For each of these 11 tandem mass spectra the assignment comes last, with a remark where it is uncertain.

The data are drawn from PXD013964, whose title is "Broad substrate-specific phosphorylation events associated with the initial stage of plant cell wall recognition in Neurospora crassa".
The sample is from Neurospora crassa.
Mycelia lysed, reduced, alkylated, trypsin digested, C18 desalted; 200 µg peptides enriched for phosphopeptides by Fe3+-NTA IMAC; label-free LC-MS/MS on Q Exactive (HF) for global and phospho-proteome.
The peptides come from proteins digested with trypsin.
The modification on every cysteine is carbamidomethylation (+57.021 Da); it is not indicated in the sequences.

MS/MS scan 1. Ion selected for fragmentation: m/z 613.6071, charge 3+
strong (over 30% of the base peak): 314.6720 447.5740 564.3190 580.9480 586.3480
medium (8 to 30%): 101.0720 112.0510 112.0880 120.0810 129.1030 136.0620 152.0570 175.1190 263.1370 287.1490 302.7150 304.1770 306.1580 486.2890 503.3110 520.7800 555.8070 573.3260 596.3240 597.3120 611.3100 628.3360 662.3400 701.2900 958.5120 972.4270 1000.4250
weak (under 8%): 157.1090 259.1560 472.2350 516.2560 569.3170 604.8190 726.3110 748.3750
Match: [Gln->pyro-Glu]-QSSDSGRPMAIPMRS[Phospho]R
Confidence: 90%
Other candidates: none in contention
Precursor error: +1.6 ppm | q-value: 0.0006 | Observed mass: 1837.799 Da | Order not fixed by the main ion series: Q1-R7, P8-A10, P12-S15
Assigned peaks:
m/z 580.95: prec-H3PO4 3+
m/z 314.67: y5-H3PO4 2+
m/z 175.12: y1
m/z 628.34: y5-H3PO4
m/z 1000.43: b10
m/z 520.78: y9-H3PO4 2+
m/z 112.09: R-NH3 immonium
m/z 701.29: b7
m/z 972.43: a10
m/z 101.07: Q immonium
m/z 157.11: y1-H2O
m/z 726.31: y5

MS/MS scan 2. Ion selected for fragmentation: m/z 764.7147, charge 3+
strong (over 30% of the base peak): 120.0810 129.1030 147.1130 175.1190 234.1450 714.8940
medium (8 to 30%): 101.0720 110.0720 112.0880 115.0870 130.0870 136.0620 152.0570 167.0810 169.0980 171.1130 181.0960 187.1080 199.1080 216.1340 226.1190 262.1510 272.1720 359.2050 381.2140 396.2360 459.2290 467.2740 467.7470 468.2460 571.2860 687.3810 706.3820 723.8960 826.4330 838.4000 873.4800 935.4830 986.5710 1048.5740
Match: AKSDLDNANPT[Phospho]VLSVSQLPSR
Confidence: 50%
Other candidates: AKS[Phospho]DLDNANPTVLSVSQLPSR (40%)
Observed mass: 2291.122 Da
Assigned peaks for the first candidate:
m/z 175.12: y1
m/z 873.48: y8
m/z 262.15: y2
m/z 687.38: y6
m/z 359.21: y3
m/z 101.07: Q immonium
m/z 112.09: R-NH3 immonium
m/z 986.57: y9

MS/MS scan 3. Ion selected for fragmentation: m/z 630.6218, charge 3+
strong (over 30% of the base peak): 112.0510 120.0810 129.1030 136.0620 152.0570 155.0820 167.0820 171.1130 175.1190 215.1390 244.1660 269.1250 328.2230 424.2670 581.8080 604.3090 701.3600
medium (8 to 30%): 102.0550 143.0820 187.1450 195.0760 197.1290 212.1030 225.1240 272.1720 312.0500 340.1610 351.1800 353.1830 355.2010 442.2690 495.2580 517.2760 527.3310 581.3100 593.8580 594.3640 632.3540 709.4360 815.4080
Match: LGFPS[Phospho]PQNPGNPSSTGPR
Confidence: 90%
Other candidates: none in contention
Precursor error: -1.8 ppm | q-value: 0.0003 | Observed mass: 1888.844 Da | Order not fixed by the main ion series: L1-G2, F3-G10, S14-G16
Assigned peaks:
m/z 701.36: y7
m/z 120.08: F immonium
m/z 175.12: y1
m/z 269.13: NPG internal
m/z 604.31: y6
m/z 171.11: b2
m/z 517.28: y5
m/z 351.18: y7 2+
m/z 815.41: y8
m/z 340.16: PQN internal
m/z 581.31: b6-H3PO4
m/z 272.17: y2

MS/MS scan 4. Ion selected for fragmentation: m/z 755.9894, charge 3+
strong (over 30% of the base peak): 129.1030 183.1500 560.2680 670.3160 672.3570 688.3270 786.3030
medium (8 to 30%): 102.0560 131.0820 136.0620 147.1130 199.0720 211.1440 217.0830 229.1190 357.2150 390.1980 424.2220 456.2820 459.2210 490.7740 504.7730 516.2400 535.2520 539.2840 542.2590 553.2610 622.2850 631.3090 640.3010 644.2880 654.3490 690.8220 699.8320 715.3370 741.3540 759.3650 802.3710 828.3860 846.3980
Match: KVEVSEPLS[Phospho]GSESAGATS[Phospho]GGEK
Confidence: 75%
Other candidates: KVEVSEPLSGS[Phospho]ESAGATS[Phospho]GGEK (20%)
Observed mass: 2264.946 Da
Assigned peaks for the first candidate:
m/z 129.10: y1-H2O
m/z 672.36: b6
m/z 688.33: y8-H3PO4
m/z 786.30: y8
m/z 560.27: y6-H3PO4
m/z 199.07: SE-H2O internal
m/z 390.20: y4
m/z 459.22: y5-H3PO4
m/z 102.06: E immonium
m/z 456.28: b4
m/z 759.37: y9-H3PO4
m/z 846.40: y10-H3PO4
m/z 516.24: b9-H2O 2+
m/z 229.12: VE internal
m/z 217.08: SE internal
m/z 504.77: b10-H3PO4 2+
m/z 147.11: y1
m/z 357.22: b3
m/z 211.14: b2-NH3
m/z 631.31: y7-H3PO4
m/z 654.35: b6-H2O

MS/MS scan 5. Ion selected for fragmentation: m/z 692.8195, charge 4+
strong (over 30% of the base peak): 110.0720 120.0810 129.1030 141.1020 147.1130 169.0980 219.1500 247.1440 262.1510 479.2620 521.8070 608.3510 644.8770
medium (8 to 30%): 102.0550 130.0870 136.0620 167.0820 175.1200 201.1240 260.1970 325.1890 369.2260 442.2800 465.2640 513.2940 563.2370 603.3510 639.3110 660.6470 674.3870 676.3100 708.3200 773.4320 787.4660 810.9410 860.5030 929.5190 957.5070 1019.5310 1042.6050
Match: APS[Phospho]PM[Oxidation]NGEHMPQTHEQLLAANASLK
Confidence: 45%
Other candidates: APS[Phospho]PMNGEHM[Oxidation]PQTHEQLLAANASLK (45%)
Observed mass: 2767.249 Da
Assigned peaks for the first candidate:
m/z 110.07: H immonium
m/z 147.11: y1
m/z 129.10: y1-H2O
m/z 141.10: a2
m/z 169.10: b2
m/z 130.09: y1-NH3
m/z 674.39: y7
m/z 787.47: y8
m/z 260.20: y2
m/z 603.35: y6
m/z 102.06: E immonium
m/z 810.94: y15 2+
m/z 201.12: y4-NH3 2+

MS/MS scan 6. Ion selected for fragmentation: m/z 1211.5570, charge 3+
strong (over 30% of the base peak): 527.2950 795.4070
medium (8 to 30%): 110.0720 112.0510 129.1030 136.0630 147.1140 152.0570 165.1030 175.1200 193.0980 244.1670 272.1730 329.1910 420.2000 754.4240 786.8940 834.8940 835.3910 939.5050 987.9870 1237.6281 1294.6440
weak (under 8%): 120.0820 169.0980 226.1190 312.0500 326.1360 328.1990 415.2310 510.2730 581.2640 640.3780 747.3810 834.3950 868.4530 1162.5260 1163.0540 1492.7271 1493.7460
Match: HNSVTGNNANGPAASVS[Phospho]PSSGGPPTGPSNANNIPTGPR
Confidence: 55%
Other candidates: HNSVTGNNANGPAAS[Phospho]VSPSSGGPPTGPSNANNIPTGPR (20%); HNS[Phospho]VTGNNANGPAASVSPSSGGPPTGPSNANNIPTGPR (10%)
Observed mass: 3631.649 Da
Assigned peaks for the first candidate:
m/z 527.30: y5
m/z 795.41: y16 2+
m/z 1237.63: y12
m/z 1294.64: y13
m/z 329.19: y3
m/z 175.12: y1
m/z 939.51: y9
m/z 110.07: H immonium
m/z 420.20: b4-H2O
m/z 165.10: y3 2+
m/z 786.89: y16-NH3 2+
m/z 272.17: y2
m/z 987.99: y21 2+
m/z 754.42: y7
m/z 169.10: PA internal
m/z 640.38: y6
m/z 868.45: y8
m/z 226.12: GPA internal
m/z 510.27: y5-NH3

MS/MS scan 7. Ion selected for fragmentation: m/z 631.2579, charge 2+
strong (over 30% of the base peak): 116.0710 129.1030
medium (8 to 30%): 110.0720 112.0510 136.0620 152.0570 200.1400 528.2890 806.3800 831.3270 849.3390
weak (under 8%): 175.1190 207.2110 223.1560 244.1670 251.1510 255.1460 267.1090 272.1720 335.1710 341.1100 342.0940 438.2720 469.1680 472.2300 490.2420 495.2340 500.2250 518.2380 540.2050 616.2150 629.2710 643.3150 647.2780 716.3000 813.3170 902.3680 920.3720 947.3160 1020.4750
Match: [Gln->pyro-Glu]-QSS[Phospho]LHESDAKP
Confidence: 50%
Other candidates: [Gln->pyro-Glu]-QS[Phospho]SLHESDAKP (45%)
Observed mass: 1260.501 Da
Assigned peaks for the first candidate:
m/z 116.07: y1
m/z 110.07: H immonium
m/z 849.34: b8-H3PO4
m/z 518.24: b5-H3PO4
m/z 647.28: b6-H3PO4
m/z 469.17: HESD internal
m/z 629.27: y6-NH3
m/z 920.37: b9-H3PO4
m/z 244.17: y2
m/z 947.32: b8
m/z 616.22: b5

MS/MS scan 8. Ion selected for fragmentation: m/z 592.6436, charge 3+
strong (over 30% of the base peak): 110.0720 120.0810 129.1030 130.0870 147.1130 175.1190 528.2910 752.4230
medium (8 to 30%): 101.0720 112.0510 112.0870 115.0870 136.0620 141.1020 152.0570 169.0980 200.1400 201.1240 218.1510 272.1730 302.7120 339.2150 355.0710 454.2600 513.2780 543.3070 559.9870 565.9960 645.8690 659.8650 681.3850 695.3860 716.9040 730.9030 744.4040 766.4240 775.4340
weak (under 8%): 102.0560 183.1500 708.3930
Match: RLS[Phospho]TSTGSPRPPVAAAK
Confidence: 30%
Other candidates: RLSTSTGS[Phospho]PRPPVAAAK (25%); RLSTS[Phospho]TGSPRPPVAAAK (15%); RLSTST[Phospho]GSPRPPVAAAK (10%)
Observed mass: 1774.909 Da
Assigned peaks for the first candidate:
m/z 129.10: y1-H2O
m/z 147.11: y1
m/z 130.09: y1-NH3
m/z 730.90: b15-H3PO4 2+
m/z 695.39: b14-H3PO4 2+
m/z 218.15: y2
m/z 559.99: prec-H3PO4 3+
m/z 766.42: b16-H3PO4 2+
m/z 201.12: y2-NH3
m/z 112.09: R-NH3 immonium
m/z 513.28: b10-H3PO4 2+
m/z 339.22: b3-H3PO4
m/z 200.14: y2-H2O
m/z 659.87: b13-H3PO4 2+

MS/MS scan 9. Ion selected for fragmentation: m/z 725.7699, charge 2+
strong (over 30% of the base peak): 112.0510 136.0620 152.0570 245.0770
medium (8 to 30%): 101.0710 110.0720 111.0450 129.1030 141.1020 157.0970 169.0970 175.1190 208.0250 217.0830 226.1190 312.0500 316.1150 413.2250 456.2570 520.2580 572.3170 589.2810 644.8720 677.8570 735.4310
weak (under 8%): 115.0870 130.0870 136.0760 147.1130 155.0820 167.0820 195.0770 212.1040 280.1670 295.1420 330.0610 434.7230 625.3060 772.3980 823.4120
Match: DEAAS[Phospho]PLS[Phospho]PTM[Oxidation]R
Confidence: 90%
Other candidates: none in contention
Precursor error: +0.3 ppm | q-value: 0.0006 | Observed mass: 1449.525 Da | Order not fixed by the main ion series: D1-E2, A4-S8, P9-M11
Assigned peaks:
m/z 245.08: b2
m/z 175.12: y1
m/z 217.08: a2
m/z 456.26: y4-CH4SO
m/z 316.12: b3
m/z 520.26: y4
m/z 589.28: y5-H3PO4

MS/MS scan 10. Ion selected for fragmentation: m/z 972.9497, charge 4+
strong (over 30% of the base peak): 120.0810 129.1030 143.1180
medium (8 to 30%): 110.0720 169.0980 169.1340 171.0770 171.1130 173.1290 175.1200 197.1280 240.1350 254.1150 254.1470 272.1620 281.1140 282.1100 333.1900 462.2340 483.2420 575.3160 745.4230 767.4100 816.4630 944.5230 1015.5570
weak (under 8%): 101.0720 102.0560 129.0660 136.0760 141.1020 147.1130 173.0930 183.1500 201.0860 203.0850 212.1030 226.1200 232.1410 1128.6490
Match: KEDS[Phospho]PQKIEVDGPVDDQVGVELSAFDEDPAFAAYK
Confidence: 50%
Other candidates: KEDSPQKIEVDGPVDDQVGVELS[Phospho]AFDEDPAFAAYK (10%)
Observed mass: 3887.770 Da
Assigned peaks for the first candidate:
m/z 120.08: F immonium
m/z 129.10: y1-H2O
m/z 240.14: b2-H2O
m/z 272.16: LSA internal
m/z 767.41: y7
m/z 147.11: y1
m/z 101.07: Q immonium
m/z 136.08: Y immonium
m/z 102.06: E immonium

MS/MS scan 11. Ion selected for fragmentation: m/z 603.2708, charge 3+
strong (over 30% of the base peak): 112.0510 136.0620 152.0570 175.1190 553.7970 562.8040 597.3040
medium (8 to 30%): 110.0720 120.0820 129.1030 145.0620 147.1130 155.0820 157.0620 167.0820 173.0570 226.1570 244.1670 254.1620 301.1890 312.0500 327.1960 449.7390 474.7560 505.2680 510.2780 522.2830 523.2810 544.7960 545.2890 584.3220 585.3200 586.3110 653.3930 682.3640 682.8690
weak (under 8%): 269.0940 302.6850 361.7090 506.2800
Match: DGSSGLSSAPES[Phospho]PPQRR
Confidence: 95%
Other candidates: none in contention
Precursor error: +0.4 ppm | Observed mass: 1806.791 Da | Order not fixed by the main ion series: D1-G2, S3-S12, P13-R16
Assigned peaks:
m/z 553.80: y10-H3PO4 2+
m/z 175.12: y1
m/z 597.30: y11-H3PO4 2+
m/z 327.20: y5 2+
m/z 474.76: y8-H3PO4 2+
m/z 173.06: b2
m/z 145.06: a2
m/z 653.39: y5
m/z 510.28: y9-H3PO4 2+
m/z 682.87: y13-H3PO4 2+ isotope
m/z 682.36: y13-H3PO4 2+
m/z 361.71: y6-H3PO4 2+